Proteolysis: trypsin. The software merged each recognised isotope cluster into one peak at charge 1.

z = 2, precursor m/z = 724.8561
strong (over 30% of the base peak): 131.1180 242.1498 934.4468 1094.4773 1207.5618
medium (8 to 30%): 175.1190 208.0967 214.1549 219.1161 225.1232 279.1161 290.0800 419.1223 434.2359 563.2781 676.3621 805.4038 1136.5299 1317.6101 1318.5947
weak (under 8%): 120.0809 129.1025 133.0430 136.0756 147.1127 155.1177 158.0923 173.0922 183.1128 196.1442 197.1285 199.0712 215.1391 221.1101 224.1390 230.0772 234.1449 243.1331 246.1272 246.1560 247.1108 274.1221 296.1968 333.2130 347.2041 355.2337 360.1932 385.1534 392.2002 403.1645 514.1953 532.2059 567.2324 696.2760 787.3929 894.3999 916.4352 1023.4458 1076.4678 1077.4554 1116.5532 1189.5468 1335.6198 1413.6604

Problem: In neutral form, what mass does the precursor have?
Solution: (m/z − 1.00728) × 2 = 1447.698 Da.

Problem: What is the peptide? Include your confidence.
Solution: IQIC(cam)EELESTAR
Est. probability: 0.99

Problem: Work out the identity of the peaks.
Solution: 175.1190 is y1, 246.1560 is y2, 347.2041 is y3, 434.2359 is y4, 563.2781 is y5, 676.3621 is y6, 805.4038 is y7, 934.4468 is y8, 1094.4773 is y9, 1207.5618 is y10, 1335.6198 is y11, 242.1498 is b2, 355.2337 is b3, 158.0923 is y1-NH3, 787.3929 is y7-H2O, 916.4352 is y8-H2O, 1076.4678 is y9-H2O, 1077.4554 is y9-NH3, 1189.5468 is y10-H2O, 1317.6101 is y11-H2O, 1318.5947 is y11-NH3, 224.1390 is b2-H2O, 225.1232 is b2-NH3, 214.1549 is a2, 173.0922 is int(TA), 215.1391 is int(EL-CO), 243.1331 is int(EL), 246.1272 is int(IC(cam)-CO), 274.1221 is int(IC(cam)), 290.0800 is int(C(cam)E), 385.1534 is int(IC(cam)E-H2O), 403.1645 is int(IC(cam)E), 419.1223 is int(C(cam)EE), 532.2059 is int(IC(cam)EE), 133.0430 is immonium C(cam)

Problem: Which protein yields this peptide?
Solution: Methionine aminopeptidase 2 (LOC126911968, A0A9R0E1T7, Spodoptera frugiperda), residues 186 to 197; number of other genes with the same peptide: 2.

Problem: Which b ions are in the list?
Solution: b2 and b3.

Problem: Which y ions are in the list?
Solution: y1, y2, y3, y4, y5, y6, y7, y8, y9, y10 and y11.

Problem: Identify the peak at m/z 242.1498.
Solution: The peak at m/z 242.1498 is assigned to b2, which represents the first 2 residues (IQ), charge 1+.